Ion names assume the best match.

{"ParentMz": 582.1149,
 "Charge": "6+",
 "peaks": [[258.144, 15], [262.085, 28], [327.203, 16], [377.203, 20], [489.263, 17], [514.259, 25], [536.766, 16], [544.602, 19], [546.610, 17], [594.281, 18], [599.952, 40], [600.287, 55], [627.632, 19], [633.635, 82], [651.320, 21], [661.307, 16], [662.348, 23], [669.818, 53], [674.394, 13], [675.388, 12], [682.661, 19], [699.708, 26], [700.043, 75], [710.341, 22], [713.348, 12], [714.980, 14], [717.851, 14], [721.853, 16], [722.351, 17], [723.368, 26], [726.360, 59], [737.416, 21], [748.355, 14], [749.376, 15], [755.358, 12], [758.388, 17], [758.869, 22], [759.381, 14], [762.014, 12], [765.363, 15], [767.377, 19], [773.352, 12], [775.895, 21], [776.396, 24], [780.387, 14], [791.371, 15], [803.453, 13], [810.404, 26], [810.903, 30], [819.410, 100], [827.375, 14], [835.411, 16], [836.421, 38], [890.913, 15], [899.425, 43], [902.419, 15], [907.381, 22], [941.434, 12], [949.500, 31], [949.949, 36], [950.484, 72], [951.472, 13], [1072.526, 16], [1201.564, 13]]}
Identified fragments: y(2)-H2O 258.144 | internal-TC[+57.0215] 262.085 | b(3) 327.203 | y(3) 377.203 | y(4) 514.259 | y(9)++ 536.766 | y(14)+++ 546.610 | y(15)+++ 599.952 | y(15)+++ isotope 600.287 | y(16)+++ 633.635 | y(5) 651.320 | y(11)-NH3++ 661.307 | y(11)++ 669.818 | y(17)+++ 682.661 | y(12)-NH3++ 717.851 | b(13)++ 721.853 | b(13)++ isotope 722.351 | y(12)++ 726.360 | y(6) 765.363 | y(13)++ 775.895 | y(13)++ isotope 776.396 | y(14)-H2O++ 810.404 | y(14)-NH3++ 810.903 | y(14)++ 819.410 | y(15)-NH3++ 890.913 | y(15)++ 899.425 | y(7) 902.419 | y(16)-NH3++ 941.434 | y(16)++ 949.949 | y(9) 1072.526 | y(10) 1201.564
Peptide call: LNVQKSNWEAGNTFTC[+57.0215]SVLHEGLHNHHTEK (firm)
Mass error: -0.9 ppm
Share of listed intensity explained: 56%
Backbone bonds with an ion: 15 of 29
Protein match: Ig gamma-1 chain C region, membrane-bound form (Ighg1, P01869)
Position in protein: 287-316
Measured neutral mass: 3486.646 Da

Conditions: The sample under study is from Mus musculus. Sample details: strain: E14TG2a embryonic stem cells; material: nuclear extract; genotype: 3xHA-E2F6 expressing; treatment: anti-HA immunoprecipitation. For these measurements the instrument was Q Exactive Plus.